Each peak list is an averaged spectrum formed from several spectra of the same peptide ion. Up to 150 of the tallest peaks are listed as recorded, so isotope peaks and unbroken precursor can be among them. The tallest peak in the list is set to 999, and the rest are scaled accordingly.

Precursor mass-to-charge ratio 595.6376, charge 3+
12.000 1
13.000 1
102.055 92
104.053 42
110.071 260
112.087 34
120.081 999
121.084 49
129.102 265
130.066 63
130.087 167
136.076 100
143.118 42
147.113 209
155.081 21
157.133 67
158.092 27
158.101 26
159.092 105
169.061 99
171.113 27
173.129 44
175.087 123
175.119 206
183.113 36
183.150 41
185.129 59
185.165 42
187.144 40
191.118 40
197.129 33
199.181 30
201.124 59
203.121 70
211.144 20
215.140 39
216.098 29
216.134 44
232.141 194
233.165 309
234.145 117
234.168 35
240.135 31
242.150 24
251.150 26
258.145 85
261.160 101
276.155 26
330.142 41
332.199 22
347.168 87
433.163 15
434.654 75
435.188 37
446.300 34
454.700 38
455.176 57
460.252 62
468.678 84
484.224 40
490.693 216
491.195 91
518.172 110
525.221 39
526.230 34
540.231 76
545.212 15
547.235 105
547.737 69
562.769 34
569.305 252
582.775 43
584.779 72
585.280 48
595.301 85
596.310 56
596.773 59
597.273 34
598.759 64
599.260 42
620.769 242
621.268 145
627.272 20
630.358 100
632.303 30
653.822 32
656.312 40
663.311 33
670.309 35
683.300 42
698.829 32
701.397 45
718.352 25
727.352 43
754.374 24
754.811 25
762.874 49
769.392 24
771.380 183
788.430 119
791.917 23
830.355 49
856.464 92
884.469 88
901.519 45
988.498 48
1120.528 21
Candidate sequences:
1. FLAFGETHLADVLVSK and a potassium ion in place of a proton (+37.956 Da), position not fixed by the fragments (prob. 0.99)
Source protein: Aminopeptidase N (pepN, P04825)
Identified fragments: {"120.08": "imm F", "233.17": "a2", "129.10": "y1-H2O", "110.07": "imm H", "620.77": "b11 2+", "147.11": "y1", "130.09": "y1-NH3", "621.27": "b11 2+ isotope", "234.15": "y2", "261.16": "b2", "102.06": "imm E", "762.87": "y14 2+", "121.08": "imm F isotope", "216.13": "y2-H2O", "727.35": "y13 2+", "215.14": "y4-NH3 2+", "435.19": "int(FGET)", "670.31": "b12 2+", "234.17": "a2 isotope", "446.30": "y4", "653.82": "y12 2+", "158.10": "y3-H2O 2+", "718.35": "y13-H2O 2+", "769.39": "y7", "754.37": "y14-NH3 2+", "332.20": "b3"}

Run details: Organism: Escherichia coli. Peptides were fragmented with HCD.